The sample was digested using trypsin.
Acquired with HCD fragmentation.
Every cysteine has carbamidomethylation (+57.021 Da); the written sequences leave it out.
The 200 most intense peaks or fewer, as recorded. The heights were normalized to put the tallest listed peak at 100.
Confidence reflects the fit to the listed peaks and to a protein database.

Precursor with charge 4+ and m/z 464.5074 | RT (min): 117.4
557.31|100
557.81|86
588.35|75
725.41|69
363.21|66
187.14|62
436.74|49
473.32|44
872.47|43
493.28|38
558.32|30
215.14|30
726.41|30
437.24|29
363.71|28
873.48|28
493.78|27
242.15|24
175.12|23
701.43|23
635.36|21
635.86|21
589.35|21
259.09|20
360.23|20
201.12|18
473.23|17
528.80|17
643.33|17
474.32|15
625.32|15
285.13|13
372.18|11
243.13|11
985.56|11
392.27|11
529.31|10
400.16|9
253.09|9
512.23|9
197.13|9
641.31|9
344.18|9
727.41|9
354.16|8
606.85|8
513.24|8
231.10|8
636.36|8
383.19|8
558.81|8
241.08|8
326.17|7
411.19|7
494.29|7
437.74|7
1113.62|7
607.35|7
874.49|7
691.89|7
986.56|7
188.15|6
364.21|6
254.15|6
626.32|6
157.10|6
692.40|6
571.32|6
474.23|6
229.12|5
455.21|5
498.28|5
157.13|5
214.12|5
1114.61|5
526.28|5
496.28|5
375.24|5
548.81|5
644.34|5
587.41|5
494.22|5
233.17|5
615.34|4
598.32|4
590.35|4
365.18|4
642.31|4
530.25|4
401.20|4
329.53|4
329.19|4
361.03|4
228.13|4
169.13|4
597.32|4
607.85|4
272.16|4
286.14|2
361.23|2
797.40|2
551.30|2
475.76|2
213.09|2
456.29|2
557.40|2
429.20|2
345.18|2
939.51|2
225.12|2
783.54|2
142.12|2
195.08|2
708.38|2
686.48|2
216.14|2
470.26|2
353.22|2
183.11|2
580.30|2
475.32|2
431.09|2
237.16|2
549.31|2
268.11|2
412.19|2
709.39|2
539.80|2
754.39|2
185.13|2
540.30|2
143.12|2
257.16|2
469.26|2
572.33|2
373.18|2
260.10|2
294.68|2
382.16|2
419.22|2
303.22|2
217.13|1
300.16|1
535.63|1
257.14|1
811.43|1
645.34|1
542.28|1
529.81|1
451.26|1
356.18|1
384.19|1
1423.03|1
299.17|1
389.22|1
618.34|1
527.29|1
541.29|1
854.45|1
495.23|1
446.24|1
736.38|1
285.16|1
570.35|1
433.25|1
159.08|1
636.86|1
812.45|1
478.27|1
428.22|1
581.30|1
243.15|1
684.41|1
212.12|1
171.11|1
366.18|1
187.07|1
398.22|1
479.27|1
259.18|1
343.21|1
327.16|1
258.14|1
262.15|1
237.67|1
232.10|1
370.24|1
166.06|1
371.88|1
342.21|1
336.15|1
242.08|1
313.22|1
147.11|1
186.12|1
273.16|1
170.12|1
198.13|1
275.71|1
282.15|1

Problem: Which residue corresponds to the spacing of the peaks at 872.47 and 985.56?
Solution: With a residue mass of 113.08, leucine or isoleucine (L/I) matches the gap of 113.09.

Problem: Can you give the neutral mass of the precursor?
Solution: Applying (m/z − 1.00728) × 4 yields 1854.000 Da.

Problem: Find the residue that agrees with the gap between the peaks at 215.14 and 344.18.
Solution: Gap: 129.04 | Match: glutamate (E) | Residue mass: 129.04

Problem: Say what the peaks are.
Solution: 175.12 (y(1)), 303.22 (y(2)), 360.23 (y(3)), 473.32 (y(4)), 237.16 (y(4)++), 588.35 (y(5)), 294.68 (y(5)++), 725.41 (y(6)), 363.21 (y(6)++), 872.47 (y(7)), 436.74 (y(7)++), 985.56 (y(8)), 493.28 (y(8)++), 329.19 (y(8)+++), 528.80 (y(9)++), 1113.62 (y(10)), 557.31 (y(10)++), 371.88 (y(10)+++), 606.85 (y(11)++), 635.36 (y(12)++), 691.89 (y(13)++), 215.14 (b(2)), 344.18 (b(3)), 473.23 (b(4)), 643.33 (b(6)), 343.21 (y(3)-NH3), 456.29 (y(4)-NH3), 571.32 (y(5)-NH3), 708.38 (y(6)-NH3), 428.22 (y(7)-NH3++), 197.13 (b(2)-H2O), 326.17 (b(3)-H2O), 455.21 (b(4)-H2O), 625.32 (b(6)-H2O), 187.14 (a(2)), 615.34 (a(6)), 143.12 (internal LG-CO), 157.10 (internal GV), 157.13 (internal AL-CO), 171.11 (internal LG), 185.13 (internal AL), 186.12 (internal GK), 201.12 (internal DI-CO), 214.12 (internal GVG), 225.12 (internal LE-H2O), 228.13 (internal VGA), 229.12 (internal DI), 231.10 (internal EE-CO), 241.08 (internal EE-H2O), 242.15 (internal GAL), 243.13 (internal LE), 253.09 (internal HD), 257.14 (internal FH-CO), 259.09 (internal EE), 282.15 (internal ELG-H2O), 285.13 (internal FH), 286.14 (internal DIG), 300.16 (internal ELG), 354.16 (internal LEE-H2O), 366.18 (internal HDI), 372.18 (internal LEE), 389.22 (internal GALF), 400.16 (internal FHD), 429.20 (internal EELG), 513.24 (internal LFHD), 188.15 (a(2) M+1), 198.13 (b(2)-H2O M+1), 216.14 (b(2) M+1), 232.10 (internal EE-CO M+1), 237.67 (y(4)++ M+1), 242.08 (internal EE-H2O M+1), 243.15 (internal GAL M+1), 260.10 (internal EE M+1), 329.53 (y(8)+++ M+1), 345.18 (b(3) M+1), 363.71 (y(6)++ M+1), 364.21 (y(6)++ M+2), 373.18 (internal LEE M+1), 437.24 (y(7)++ M+1), 437.74 (y(7)++ M+2), 474.23 (b(4) M+1), 493.78 (y(8)++ M+1), 494.29 (y(8)++ M+2), 529.31 (y(9)++ M+1), 529.81 (y(9)++ M+2), 557.81 (y(10)++ M+1), 558.32 (y(10)++ M+2), 558.81 (y(10)++ M+3), 572.33 (y(5)-NH3 M+1), 589.35 (y(5) M+1), 590.35 (y(5) M+2), 607.35 (y(11)++ M+1), 626.32 (b(6)-H2O M+1), 635.86 (y(12)++ M+1), 636.36 (y(12)++ M+2), 636.86 (y(12)++ M+3), 644.34 (b(6) M+1), 645.34 (b(6) M+2), 726.41 (y(6) M+1), 727.41 (y(6) M+2), 873.48 (y(7) M+1), 874.49 (y(7) M+2), 986.56 (y(8) M+1)

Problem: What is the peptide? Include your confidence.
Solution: TLEELGVGALFHDIGKR - 0.99